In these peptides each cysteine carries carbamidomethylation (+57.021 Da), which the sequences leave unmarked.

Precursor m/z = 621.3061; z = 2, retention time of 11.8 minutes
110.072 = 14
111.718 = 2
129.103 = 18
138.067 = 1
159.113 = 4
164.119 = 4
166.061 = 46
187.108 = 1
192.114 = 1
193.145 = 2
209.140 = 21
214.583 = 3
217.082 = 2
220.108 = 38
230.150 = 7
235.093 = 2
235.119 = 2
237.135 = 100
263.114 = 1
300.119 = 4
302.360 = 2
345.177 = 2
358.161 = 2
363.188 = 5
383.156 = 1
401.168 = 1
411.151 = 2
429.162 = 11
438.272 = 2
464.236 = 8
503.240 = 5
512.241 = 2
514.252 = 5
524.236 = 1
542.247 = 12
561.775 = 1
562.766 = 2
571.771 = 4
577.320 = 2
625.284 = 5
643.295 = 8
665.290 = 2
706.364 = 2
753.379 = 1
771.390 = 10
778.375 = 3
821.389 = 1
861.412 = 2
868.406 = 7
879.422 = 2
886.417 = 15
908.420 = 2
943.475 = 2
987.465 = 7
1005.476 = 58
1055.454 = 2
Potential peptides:
  VHPSDEITKDT | 99%
Monoisotopic mass: 1240.5935 Da; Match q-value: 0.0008; Precursor neutral mass: 1240.598 Da
Labelled peaks: 235.09 -> y2; 363.19 -> y3; 464.24 -> y4; 577.32 -> y5; 706.36 -> y6; 821.39 -> y7; 908.42 -> y8; 1005.48 -> y9; 503.24 -> y9^2; 571.77 -> y10^2; 237.14 -> b2; 665.29 -> b6; 778.38 -> b7; 879.42 -> b8; 561.78 -> b10^2; 217.08 -> y2-18; 345.18 -> y3-18; 987.47 -> y9-18; 562.77 -> y10-18^2; 861.41 -> b8-18; 209.14 -> a2; 230.15 -> internal-TK; 235.12 -> internal-HP; 300.12 -> internal-PSD; 358.16 -> internal-DEI; 429.16 -> internal-PSDE; 542.25 -> internal-PSDEI; 643.30 -> internal-PSDEIT; 110.07 -> immonium H

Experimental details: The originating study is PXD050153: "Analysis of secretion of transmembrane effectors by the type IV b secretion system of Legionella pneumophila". organism=Legionella pneumophila. The enzyme used for digestion was trypsin. For these measurements the instrument was Q Exactive and fragmentation was done by HCD.